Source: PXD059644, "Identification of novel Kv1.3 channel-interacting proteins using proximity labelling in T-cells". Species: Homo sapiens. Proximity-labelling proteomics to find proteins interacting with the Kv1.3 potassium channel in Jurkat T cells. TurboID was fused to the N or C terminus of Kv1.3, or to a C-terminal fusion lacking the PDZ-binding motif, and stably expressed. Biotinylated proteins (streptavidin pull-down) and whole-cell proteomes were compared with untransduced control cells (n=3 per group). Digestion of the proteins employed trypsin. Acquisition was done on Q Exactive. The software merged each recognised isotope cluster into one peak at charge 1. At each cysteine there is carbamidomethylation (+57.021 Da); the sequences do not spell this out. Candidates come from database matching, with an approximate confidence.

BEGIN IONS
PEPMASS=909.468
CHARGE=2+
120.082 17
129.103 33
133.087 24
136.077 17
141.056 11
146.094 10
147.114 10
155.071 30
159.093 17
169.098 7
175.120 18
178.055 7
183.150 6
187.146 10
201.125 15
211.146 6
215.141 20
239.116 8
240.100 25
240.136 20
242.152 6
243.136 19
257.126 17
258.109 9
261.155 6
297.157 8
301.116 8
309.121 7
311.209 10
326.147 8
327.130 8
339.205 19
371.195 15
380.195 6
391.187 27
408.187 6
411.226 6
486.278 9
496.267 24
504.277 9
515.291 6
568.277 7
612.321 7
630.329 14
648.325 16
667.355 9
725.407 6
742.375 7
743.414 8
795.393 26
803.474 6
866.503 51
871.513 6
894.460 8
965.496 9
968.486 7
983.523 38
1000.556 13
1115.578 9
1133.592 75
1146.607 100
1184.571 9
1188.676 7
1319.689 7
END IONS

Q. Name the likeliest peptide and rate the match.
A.
- LEQQSVPAAVFGSLKED 99%

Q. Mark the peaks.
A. 1133.592 [y11], 391.187 [y3], 795.393 [y7], 215.141 [a2], 240.136 [int(PAA)], 243.136 [b2], 339.205 [int(VPAA)], 120.082 [Imm-F], 648.325 [y6], 371.195 [b3], 1115.578 [y11-H2O], 486.278 [int(PAAVF)], 965.496 [y9], 894.460 [y8], 1319.689 [y13], 568.277 [b5-H2O], 242.152 [int(AAV)]

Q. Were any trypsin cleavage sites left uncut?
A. Missed cleavage count: 1; located after K15.

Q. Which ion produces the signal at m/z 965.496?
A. The ion observed at m/z 965.496 is y9. It represents the last 9 residues (AVFGSLKED), charge 1+.

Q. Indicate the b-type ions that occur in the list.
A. b2 and b3.

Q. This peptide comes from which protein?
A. Pre-mRNA-splicing factor SYF1 (XAB2, Q9HCS7), residues 839 to 855.